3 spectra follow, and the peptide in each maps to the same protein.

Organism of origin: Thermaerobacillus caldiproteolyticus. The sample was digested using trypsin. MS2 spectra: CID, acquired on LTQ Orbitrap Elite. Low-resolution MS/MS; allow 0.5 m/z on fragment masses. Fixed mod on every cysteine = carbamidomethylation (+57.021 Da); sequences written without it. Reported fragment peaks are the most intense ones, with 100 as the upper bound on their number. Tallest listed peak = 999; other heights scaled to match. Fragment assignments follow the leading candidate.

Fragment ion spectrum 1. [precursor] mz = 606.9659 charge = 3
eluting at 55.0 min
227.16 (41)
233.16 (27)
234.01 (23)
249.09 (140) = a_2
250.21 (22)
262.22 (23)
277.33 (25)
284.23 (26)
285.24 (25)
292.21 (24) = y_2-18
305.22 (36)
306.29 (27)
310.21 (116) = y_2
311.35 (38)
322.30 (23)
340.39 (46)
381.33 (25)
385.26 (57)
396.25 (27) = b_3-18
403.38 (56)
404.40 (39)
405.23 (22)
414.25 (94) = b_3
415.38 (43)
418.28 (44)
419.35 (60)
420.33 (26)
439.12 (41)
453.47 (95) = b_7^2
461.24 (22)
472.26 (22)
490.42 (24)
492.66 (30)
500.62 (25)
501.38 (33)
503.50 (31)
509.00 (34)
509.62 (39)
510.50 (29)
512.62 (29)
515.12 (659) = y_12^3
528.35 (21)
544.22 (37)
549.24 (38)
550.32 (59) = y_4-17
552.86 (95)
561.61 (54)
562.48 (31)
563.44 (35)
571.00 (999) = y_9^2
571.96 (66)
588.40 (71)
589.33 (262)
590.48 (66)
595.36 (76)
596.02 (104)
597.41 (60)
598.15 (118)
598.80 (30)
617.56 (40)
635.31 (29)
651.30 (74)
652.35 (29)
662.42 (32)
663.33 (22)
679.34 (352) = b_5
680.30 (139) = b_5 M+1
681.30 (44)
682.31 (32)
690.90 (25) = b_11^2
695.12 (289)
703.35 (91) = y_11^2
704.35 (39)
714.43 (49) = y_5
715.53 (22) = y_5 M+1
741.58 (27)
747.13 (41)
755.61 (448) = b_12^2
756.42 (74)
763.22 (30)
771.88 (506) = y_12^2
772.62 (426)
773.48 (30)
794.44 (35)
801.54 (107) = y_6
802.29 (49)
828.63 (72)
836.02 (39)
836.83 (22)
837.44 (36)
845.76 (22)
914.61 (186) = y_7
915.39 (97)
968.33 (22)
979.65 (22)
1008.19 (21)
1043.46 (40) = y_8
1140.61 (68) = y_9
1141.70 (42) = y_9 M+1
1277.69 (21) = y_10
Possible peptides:
#1 YLHQHPELSFQEYK	99%

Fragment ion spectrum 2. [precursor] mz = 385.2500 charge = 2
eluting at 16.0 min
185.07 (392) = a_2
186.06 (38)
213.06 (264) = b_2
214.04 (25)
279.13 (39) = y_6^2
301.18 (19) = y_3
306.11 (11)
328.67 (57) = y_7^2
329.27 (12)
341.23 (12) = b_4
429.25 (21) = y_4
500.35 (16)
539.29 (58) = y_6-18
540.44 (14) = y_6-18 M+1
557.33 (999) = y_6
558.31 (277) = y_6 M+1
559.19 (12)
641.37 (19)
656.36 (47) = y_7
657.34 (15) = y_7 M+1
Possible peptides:
#1 IVGAKPGK	99%

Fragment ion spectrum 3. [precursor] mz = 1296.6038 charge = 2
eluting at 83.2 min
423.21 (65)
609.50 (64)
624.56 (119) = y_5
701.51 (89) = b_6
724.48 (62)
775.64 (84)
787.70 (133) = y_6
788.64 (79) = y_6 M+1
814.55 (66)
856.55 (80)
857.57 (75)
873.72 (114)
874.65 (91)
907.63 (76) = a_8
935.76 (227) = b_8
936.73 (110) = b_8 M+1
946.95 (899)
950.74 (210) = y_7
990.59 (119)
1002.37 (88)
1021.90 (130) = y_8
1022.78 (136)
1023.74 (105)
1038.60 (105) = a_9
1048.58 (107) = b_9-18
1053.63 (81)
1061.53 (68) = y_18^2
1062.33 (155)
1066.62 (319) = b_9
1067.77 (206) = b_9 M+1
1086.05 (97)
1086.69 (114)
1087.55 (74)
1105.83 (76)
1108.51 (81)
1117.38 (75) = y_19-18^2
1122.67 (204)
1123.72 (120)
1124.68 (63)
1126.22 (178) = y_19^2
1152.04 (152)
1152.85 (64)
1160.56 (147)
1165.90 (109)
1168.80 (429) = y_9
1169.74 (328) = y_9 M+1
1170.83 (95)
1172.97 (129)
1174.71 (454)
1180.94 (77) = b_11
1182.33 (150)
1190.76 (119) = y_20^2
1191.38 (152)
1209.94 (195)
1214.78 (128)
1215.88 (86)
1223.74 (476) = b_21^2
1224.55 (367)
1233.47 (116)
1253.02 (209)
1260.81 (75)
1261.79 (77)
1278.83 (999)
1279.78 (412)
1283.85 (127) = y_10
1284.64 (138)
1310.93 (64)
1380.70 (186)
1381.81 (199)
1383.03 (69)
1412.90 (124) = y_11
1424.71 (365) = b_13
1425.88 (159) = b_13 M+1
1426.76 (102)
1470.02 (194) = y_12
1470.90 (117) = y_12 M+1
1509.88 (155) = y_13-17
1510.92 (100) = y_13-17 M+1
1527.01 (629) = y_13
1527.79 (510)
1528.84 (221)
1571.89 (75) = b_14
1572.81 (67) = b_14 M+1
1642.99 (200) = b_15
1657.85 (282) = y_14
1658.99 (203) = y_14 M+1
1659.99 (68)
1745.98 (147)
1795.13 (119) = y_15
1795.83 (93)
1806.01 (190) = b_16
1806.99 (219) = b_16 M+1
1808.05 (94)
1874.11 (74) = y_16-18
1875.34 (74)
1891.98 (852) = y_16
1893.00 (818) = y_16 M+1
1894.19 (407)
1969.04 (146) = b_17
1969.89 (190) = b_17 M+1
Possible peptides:
#1 IVEETEPHMGGEDFAYYLQHVK	99%

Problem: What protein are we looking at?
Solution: Amidohydrolase (HNR31_001580, A0A7W0C050).

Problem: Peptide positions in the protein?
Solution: YLHQHPELSFQEYK (22-35), IVGAKPGK (64-71), IVEETEPHMGGEDFAYYLQHVK (322-343).

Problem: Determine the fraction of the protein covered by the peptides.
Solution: They account for 44 of the protein's 391 residues (11%).